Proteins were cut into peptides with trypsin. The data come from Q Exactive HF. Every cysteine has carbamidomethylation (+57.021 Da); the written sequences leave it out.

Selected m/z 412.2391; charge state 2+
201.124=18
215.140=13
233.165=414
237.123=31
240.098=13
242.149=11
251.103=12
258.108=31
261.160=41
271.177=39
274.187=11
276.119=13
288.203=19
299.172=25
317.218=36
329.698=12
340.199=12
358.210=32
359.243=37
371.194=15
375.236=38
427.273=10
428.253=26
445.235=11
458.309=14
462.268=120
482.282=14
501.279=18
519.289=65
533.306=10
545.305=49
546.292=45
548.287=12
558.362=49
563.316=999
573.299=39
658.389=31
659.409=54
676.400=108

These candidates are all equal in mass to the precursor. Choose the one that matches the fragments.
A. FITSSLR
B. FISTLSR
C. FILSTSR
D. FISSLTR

FITSSLR, choice A. Ion types: b and y; matched: 6 for A, 4 for B, 3 for C and 3 for D.

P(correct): 99%
Assignments: 563.316 y5 | 233.165 a2 | 462.268 y4 | 676.400 y6 | 545.305 y5-18 | 546.292 y5-17 | 261.160 b2 | 271.177 y2-17 | 375.236 y3 | 358.210 y3-17 | 658.389 y6-18 | 258.108 int(TSS-18) | 288.203 y2 | 201.124 int(SL) | 215.140 int(IT) | 276.119 int(TSS) | 329.698 y6-18^2